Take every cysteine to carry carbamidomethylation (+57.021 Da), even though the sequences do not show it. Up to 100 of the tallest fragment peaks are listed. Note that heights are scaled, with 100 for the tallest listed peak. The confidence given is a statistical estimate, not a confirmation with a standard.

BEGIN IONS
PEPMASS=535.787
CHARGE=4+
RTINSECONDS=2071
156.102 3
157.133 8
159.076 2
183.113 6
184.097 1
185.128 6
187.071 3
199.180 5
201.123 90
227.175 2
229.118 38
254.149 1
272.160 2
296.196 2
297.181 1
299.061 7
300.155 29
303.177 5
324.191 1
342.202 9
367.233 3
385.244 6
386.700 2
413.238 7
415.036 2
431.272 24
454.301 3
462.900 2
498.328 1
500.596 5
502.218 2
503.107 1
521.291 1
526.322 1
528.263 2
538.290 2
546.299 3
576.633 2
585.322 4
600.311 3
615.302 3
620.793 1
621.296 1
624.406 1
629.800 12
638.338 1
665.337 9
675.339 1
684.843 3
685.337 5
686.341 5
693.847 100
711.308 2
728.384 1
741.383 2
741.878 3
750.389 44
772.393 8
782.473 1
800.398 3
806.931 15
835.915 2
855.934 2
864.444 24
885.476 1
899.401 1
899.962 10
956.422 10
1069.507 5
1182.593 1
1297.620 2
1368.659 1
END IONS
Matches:
#1 DLLADLIGCQRLPEDQRK, 99%
Modifications: only the fixed ones; Formula: C90H154N28O30S; Calculated mass: 2139.1106 Da; Intensity explained: 84%; Protein: Serine/threonine-protein kinase PRP4 homolog (PRP4K, Q13523); Position in protein: 954-971; Taxon: Homo sapiens; Neutral mass: 2139.119 Da; Residues whose order the peaks leave open: D1-L2, Q16-K18
Matched peaks:
431.272: y3
546.299: y4
675.339: y5
772.393: y6
386.700: y6 2+
885.476: y7
521.291: y8 2+
585.322: y9 2+
665.337: y10 2+
693.847: y11 2+
462.900: y11 3+
750.389: y12 2+
500.596: y12 3+
806.931: y13 2+
538.290: y13 3+
864.444: y14 2+
576.633: y14 3+
899.962: y15 2+
600.311: y15 3+
229.118: b2
342.202: b3
413.238: b4
528.263: b5
684.843: y11-H2O 2+
685.337: y11-NH3 2+
741.383: y12-H2O 2+
741.878: y12-NH3 2+
855.934: y14-NH3 2+
324.191: b3-H2O
201.123: a2
385.244: a4
157.133: LA-CO internal
159.076: AD-CO internal
185.128: LA internal
187.071: AD internal
199.180: LL-CO internal
227.175: LL internal
300.155: LAD internal
502.218: GCQR internal

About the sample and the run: Sample: Homo sapiens. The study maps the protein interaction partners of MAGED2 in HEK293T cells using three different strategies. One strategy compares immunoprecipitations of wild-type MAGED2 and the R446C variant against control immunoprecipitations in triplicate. Experimental condition: strain: HEK293T; material: cells. Digestion was done with trypsin. Fragmentation used: HCD.